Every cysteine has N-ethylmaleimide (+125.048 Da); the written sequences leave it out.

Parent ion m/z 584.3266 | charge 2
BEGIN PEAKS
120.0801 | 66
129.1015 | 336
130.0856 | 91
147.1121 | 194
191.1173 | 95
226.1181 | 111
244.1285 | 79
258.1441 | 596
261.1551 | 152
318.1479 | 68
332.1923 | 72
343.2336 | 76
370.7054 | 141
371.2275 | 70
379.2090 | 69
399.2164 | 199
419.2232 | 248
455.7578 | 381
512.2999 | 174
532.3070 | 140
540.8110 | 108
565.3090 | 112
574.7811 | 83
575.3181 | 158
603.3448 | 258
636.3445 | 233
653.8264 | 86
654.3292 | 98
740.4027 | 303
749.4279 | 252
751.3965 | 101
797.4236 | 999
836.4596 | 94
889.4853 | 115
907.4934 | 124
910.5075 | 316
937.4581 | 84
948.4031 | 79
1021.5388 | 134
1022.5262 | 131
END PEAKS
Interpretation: SGLIGHAISANK 0.99
PTMs: none | Formula: C50H86N16O16 | Calculated mass: 1166.6408 Da | Error: -1.8 ppm | Intensity explained: 86% | Backbone bonds with an ion: 11 of 11 | Order not shown by the fragments: none
Assignments:
BEGIN PEAKS
120.0801 | 66 none
129.1015 | 336 y1-H2O
130.0856 | 91 y1-NH3
147.1121 | 194 y1
191.1173 | 95 none
226.1181 | 111 none
244.1285 | 79 y2-NH3
258.1441 | 596 b3
261.1551 | 152 y2
318.1479 | 68 none
332.1923 | 72 y3
343.2336 | 76 a4
370.7054 | 141 y7++
371.2275 | 70 b4
379.2090 | 69 int. IGHA
399.2164 | 199 y8++
419.2232 | 248 y4
455.7578 | 381 y9++
512.2999 | 174 y10++
532.3070 | 140 y5
540.8110 | 108 y11++
565.3090 | 112 b6
574.7811 | 83 none
575.3181 | 158 parent-H2O++
603.3448 | 258 y6
636.3445 | 233 b7
653.8264 | 86 none
654.3292 | 98 none
740.4027 | 303 y7
749.4279 | 252 b8
751.3965 | 101 none
797.4236 | 999 y8
836.4596 | 94 b9
889.4853 | 115 b10-H2O
907.4934 | 124 b10
910.5075 | 316 y9
937.4581 | 84 none
948.4031 | 79 none
1021.5388 | 134 b11
1022.5262 | 131 none
END PEAKS

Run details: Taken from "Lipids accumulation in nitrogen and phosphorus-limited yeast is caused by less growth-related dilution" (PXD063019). Species in the dataset: Yarrowia lipolytica and Rhodotorula toruloides. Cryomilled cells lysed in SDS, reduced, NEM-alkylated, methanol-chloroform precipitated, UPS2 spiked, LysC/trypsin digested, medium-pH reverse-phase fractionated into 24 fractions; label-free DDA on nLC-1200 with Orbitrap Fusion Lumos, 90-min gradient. Proteins were cut into peptides with trypsin. Fragmentation method: HCD.